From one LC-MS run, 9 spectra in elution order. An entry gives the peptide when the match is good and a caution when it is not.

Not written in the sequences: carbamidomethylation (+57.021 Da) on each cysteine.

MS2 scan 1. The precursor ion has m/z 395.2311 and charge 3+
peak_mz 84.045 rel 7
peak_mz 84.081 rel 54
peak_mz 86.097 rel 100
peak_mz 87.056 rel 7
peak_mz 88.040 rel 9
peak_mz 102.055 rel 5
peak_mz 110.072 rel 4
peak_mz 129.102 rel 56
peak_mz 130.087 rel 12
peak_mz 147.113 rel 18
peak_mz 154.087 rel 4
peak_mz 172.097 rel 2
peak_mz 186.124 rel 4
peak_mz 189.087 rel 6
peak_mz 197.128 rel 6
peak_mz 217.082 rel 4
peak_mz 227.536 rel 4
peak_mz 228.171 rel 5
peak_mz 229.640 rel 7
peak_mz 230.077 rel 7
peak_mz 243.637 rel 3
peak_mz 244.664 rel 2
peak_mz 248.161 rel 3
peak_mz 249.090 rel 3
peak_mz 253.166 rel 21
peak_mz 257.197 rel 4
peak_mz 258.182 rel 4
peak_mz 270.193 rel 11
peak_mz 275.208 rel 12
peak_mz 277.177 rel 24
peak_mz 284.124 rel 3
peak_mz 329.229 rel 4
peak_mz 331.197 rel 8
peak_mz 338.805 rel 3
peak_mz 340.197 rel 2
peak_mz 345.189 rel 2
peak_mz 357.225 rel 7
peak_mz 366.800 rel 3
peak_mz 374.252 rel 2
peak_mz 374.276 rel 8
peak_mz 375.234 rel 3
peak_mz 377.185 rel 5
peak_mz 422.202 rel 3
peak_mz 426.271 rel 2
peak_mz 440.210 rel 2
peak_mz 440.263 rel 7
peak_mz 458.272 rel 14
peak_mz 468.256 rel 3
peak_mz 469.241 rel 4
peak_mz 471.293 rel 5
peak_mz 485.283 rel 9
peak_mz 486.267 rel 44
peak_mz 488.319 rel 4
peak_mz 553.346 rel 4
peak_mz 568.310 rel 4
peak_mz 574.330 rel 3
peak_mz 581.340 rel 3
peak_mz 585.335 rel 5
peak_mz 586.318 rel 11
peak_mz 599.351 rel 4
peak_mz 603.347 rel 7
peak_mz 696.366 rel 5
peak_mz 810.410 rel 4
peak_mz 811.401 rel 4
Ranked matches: {"LRSEID[-18.0106]NVKK": "85%"}
Ions assigned: 86.10 -> immonium L/I, 129.10 -> y1-H2O, 84.08 -> immonium K-NH3, 486.27 -> b4, 253.17 -> b2-NH3, 147.11 -> y1, 458.27 -> a4, 275.21 -> y2, 130.09 -> y1-NH3, 270.19 -> b2, 374.28 -> y3, 357.23 -> b3, 87.06 -> immonium N, 84.05 -> immonium E-H2O, 189.09 -> SE-CO internal, 228.17 -> VK internal, 696.37 -> b6, 471.29 -> y4-NH3, 102.06 -> immonium E, 585.34 -> y5, 488.32 -> y4, 810.41 -> b7, 217.08 -> SE internal, 257.20 -> y2-H2O, 599.35 -> b5, 469.24 -> b4-NH3, 329.23 -> a3, 258.18 -> y2-NH3, 568.31 -> y5-NH3, 581.34 -> b5-H2O, 243.64 -> b4++, 468.26 -> b4-H2O, 244.66 -> y4++, 340.20 -> b3-NH3

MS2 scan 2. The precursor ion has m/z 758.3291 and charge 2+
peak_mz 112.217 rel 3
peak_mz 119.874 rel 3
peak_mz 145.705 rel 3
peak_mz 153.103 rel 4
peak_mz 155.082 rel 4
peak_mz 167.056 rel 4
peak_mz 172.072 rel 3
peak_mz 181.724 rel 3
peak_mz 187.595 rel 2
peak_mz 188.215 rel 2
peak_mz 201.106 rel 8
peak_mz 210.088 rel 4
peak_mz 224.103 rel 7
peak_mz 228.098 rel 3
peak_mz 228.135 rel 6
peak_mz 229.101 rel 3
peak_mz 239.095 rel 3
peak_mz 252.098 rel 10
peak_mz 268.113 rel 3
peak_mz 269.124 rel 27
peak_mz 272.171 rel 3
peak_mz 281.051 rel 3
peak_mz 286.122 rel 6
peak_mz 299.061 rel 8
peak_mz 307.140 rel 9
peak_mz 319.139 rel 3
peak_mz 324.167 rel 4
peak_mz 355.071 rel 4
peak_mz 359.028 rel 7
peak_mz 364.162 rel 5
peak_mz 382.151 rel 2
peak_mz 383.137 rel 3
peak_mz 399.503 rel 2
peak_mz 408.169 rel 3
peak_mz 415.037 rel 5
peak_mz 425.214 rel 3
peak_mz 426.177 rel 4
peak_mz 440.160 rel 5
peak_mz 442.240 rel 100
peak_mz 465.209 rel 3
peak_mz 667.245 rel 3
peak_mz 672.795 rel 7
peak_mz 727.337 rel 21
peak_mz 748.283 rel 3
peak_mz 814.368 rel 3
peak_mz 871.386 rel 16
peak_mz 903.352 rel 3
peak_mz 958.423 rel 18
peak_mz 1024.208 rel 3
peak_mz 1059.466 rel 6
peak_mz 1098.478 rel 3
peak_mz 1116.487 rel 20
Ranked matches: {"NGPMGTSGSP[+15.9949]GDP[+15.9949]GPR": "70%"}
Ions assigned: 442.24 -> y4, 269.12 -> b3, 727.34 -> y7, 1116.49 -> y12, 958.42 -> y10, 871.39 -> y9, 252.10 -> b3-NH3, 201.11 -> PM-CO internal, 672.80 -> y14++, 1059.47 -> y11, 286.12 -> GPM internal, 440.16 -> b5-NH3, 155.08 -> GP internal, 814.37 -> y8, 1098.48 -> y12-H2O, 383.14 -> b4-NH3, 229.10 -> PM internal, 425.21 -> y4-NH3, 272.17 -> y2, 172.07 -> b2, 382.15 -> b4-H2O

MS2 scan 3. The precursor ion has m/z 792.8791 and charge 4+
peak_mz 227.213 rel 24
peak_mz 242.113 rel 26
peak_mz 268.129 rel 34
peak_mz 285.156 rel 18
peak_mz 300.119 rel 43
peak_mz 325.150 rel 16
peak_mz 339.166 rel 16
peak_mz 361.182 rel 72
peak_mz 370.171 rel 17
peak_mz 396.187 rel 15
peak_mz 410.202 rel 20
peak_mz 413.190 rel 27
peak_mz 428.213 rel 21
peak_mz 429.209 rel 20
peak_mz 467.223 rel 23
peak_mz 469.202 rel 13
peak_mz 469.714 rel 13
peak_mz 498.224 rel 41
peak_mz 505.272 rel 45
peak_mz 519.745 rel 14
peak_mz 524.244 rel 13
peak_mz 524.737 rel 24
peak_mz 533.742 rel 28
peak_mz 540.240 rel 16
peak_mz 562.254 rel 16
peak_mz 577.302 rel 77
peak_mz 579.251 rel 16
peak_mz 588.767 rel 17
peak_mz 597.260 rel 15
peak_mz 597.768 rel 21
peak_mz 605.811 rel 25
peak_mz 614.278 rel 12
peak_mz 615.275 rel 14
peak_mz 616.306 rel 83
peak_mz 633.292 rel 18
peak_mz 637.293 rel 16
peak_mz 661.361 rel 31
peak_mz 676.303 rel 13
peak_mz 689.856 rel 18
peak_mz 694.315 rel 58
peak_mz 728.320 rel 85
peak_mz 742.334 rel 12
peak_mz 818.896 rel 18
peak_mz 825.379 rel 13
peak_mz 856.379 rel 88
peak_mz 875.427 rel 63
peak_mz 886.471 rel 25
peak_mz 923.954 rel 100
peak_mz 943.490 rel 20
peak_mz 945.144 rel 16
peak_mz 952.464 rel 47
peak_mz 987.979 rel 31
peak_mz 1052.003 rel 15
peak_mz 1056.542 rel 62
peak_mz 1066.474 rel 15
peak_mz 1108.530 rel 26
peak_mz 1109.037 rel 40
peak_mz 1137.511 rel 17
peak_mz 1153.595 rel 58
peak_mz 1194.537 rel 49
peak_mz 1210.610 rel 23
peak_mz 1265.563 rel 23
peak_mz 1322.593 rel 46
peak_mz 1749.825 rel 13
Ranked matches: no peptide assigned

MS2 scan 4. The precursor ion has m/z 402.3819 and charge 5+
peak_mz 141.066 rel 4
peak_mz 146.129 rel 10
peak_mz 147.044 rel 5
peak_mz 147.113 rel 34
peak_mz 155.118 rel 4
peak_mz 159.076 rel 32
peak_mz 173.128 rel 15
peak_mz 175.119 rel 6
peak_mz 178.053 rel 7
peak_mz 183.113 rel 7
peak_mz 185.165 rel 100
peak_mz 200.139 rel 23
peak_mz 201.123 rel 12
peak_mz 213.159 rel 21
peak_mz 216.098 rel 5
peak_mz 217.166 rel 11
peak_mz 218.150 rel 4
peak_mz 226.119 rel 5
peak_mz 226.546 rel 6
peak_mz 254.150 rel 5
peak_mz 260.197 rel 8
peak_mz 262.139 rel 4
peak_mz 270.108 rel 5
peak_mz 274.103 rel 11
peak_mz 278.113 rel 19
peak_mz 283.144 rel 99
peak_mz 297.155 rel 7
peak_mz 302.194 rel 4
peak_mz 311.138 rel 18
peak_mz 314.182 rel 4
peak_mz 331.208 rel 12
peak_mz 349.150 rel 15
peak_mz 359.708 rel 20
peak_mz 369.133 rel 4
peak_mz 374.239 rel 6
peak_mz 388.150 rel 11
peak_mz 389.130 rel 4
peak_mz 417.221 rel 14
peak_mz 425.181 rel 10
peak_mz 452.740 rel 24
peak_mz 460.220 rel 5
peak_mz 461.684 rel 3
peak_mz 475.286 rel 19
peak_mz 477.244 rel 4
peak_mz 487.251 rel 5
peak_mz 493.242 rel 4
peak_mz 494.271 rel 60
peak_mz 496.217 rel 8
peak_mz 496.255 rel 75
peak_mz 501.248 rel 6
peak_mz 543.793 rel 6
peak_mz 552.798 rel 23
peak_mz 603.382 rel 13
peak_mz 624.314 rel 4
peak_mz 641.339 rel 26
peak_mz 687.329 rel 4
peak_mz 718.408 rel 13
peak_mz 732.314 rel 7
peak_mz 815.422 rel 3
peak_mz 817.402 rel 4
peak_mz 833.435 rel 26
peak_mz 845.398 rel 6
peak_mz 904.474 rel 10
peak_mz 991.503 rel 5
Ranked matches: {"ACHHPGDFTPAM[+15.9949]HASLDK": "55%", "ACHHPGDFTP[+15.9949]AMHASLDK": "5%"}
Ions assigned (best match): 147.11 -> y1, 388.15 -> b7++, 369.13 -> b3, 493.24 -> y9++, 262.14 -> y2, 461.68 -> b8++

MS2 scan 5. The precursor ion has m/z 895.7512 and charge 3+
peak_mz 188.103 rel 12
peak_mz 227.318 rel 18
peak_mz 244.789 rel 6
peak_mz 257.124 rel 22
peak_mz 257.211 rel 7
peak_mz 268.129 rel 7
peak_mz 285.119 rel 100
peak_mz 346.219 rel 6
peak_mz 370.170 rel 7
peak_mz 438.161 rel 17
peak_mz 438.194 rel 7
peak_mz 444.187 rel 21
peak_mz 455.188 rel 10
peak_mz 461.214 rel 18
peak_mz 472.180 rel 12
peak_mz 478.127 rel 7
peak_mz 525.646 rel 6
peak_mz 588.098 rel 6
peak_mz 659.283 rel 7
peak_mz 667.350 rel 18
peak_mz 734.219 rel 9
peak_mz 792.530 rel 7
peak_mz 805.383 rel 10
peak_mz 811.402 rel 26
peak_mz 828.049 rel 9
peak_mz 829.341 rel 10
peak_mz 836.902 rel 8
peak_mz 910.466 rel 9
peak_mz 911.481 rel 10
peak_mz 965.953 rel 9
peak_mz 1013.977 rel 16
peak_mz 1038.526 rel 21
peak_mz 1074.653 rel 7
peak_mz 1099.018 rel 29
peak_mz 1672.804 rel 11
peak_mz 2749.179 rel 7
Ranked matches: {"GFP[+15.9949]GNP[+15.9949]GPP[+15.9949]GSP[+15.9949]GAAGHQGAVGSP[+15.9949]GPAGPR": "30%"}
Ions assigned: 285.12 -> P[+15.9949]GN internal, 1099.02 -> y25++, 811.40 -> y9, 257.12 -> QGA internal, 1038.53 -> y12, 667.35 -> y7, 1013.98 -> y23++, 472.18 -> b5-NH3, 1672.80 -> y19, 455.19 -> P[+15.9949]GNP[+15.9949]G internal, 910.47 -> y10, 836.90 -> y19++, 659.28 -> b7, 438.19 -> P[+15.9949]GPP[+15.9949]G internal, 268.13 -> P[+15.9949]GP internal, 370.17 -> P[+15.9949]GAAG internal

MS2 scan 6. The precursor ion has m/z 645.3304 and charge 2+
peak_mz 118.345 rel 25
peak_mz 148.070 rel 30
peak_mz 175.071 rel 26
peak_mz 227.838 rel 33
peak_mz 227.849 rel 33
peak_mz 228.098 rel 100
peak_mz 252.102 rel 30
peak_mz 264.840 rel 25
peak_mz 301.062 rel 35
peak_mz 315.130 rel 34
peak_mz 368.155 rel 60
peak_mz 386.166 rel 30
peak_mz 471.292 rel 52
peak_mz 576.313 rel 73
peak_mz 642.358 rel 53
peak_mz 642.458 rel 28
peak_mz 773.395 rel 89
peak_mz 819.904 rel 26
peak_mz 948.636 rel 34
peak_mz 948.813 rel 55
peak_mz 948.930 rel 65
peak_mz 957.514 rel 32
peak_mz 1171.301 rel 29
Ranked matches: {"SSASAIMGNPQVK": "90%"}
Ions assigned: 228.10 -> b3-H2O, 773.40 -> y7, 642.36 -> y6, 471.29 -> y4, 315.13 -> b4-H2O, 957.51 -> y9, 386.17 -> b5-H2O, 175.07 -> b2

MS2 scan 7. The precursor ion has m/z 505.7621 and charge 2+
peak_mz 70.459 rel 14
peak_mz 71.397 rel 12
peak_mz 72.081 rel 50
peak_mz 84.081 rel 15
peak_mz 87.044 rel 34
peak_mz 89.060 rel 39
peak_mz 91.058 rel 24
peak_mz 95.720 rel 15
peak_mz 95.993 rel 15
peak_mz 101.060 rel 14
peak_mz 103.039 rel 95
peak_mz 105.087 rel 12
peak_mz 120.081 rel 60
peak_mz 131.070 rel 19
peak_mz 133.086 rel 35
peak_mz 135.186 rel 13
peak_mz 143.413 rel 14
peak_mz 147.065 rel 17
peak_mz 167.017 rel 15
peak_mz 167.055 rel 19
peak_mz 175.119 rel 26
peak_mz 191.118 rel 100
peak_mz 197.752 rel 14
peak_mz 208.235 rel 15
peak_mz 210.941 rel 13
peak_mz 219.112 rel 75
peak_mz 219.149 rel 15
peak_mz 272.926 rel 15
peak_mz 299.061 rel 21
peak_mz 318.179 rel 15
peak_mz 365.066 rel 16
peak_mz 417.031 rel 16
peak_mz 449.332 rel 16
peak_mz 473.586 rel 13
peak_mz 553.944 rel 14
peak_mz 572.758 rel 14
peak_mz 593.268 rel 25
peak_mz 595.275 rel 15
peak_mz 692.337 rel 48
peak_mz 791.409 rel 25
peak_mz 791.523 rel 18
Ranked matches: {"AFVVGTMER as its M+1 isotope": "98%"}
Ions assigned: 191.12 -> a2, 219.11 -> b2, 120.08 -> immonium F, 72.08 -> immonium V, 692.34 -> y6, 175.12 -> y1, 791.41 -> y7, 593.27 -> y5, 318.18 -> b3

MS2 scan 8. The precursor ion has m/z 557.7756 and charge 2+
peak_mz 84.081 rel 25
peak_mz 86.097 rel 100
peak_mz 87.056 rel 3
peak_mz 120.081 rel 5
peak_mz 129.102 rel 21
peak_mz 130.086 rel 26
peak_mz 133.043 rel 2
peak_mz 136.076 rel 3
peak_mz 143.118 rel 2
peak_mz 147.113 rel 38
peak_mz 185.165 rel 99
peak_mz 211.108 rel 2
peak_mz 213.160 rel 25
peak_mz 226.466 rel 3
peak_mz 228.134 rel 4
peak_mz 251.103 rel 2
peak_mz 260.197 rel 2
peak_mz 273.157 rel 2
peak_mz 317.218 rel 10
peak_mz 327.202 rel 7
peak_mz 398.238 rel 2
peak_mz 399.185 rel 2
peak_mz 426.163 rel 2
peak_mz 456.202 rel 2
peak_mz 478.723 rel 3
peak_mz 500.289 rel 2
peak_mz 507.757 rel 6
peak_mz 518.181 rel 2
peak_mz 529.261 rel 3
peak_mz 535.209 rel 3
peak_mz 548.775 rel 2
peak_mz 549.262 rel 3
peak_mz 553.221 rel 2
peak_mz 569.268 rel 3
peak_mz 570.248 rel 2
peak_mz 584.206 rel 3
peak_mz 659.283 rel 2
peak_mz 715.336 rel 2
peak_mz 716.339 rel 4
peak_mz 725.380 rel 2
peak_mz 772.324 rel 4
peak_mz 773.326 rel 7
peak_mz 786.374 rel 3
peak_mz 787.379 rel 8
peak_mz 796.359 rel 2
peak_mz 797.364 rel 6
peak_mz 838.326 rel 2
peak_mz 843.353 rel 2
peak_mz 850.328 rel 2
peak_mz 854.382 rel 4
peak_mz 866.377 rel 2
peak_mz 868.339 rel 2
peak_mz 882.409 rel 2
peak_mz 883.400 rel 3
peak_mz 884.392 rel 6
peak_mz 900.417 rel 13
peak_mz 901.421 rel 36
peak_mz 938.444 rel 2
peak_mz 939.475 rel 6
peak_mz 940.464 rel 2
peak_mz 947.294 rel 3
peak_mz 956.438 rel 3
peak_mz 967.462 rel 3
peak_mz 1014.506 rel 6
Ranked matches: {"VINAFNDGLK and an aluminium ion in place of three protons (+23.958 Da), position not fixed by the fragments": "90%"}
Ions assigned: 86.10 -> immonium L/I, 185.17 -> a2, 147.11 -> y1, 130.09 -> y1-NH3, 84.08 -> immonium K-NH3, 213.16 -> b2, 129.10 -> y1-H2O, 317.22 -> y3, 327.20 -> b3, 884.39 -> y8-H2O, 120.08 -> immonium F, 228.13 -> IN internal, 549.26 -> parent-NH3++, 87.06 -> immonium N, 260.20 -> y2, 398.24 -> b4, 838.33 -> b8-NH3, 456.20 -> y4, 548.78 -> parent-H2O++, 553.22 -> y5-NH3, 570.25 -> y5

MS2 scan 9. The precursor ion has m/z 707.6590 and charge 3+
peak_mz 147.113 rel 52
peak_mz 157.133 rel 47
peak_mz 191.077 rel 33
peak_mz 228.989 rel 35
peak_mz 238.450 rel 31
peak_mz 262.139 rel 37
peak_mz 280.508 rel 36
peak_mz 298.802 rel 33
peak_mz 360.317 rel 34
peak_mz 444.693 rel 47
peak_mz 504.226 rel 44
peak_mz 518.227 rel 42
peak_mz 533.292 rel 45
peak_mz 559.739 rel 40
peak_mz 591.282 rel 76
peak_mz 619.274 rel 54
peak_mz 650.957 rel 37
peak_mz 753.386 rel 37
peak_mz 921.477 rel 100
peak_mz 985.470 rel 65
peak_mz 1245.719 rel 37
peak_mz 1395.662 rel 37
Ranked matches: {"LACHHPGDFTPAM[+15.9949]HASLDK": "55%", "LACHHPGDFTP[+15.9949]AMHASLDK": "30%"}
Ions assigned (best match): 921.48 -> y9-CH4SO, 591.28 -> a5, 985.47 -> y9, 619.27 -> b5, 147.11 -> y1, 157.13 -> a2, 444.69 -> b8++, 533.29 -> y5, 518.23 -> b9++, 559.74 -> b10-H2O++, 262.14 -> y2, 753.39 -> y7-CH4SO

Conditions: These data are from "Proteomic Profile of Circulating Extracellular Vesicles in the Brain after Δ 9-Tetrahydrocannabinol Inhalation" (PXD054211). The sample was obtained from Rattus norvegicus. Recorded for this sample: strain: Wistar; material: cerebrospinal fluid extracellular vesicles; extract: size-exclusion EV isolation, RIPA lysis, tryptic digest. The enzyme used for digestion was trypsin. The experiment used Q Exactive HF-X as its mass spectrometer.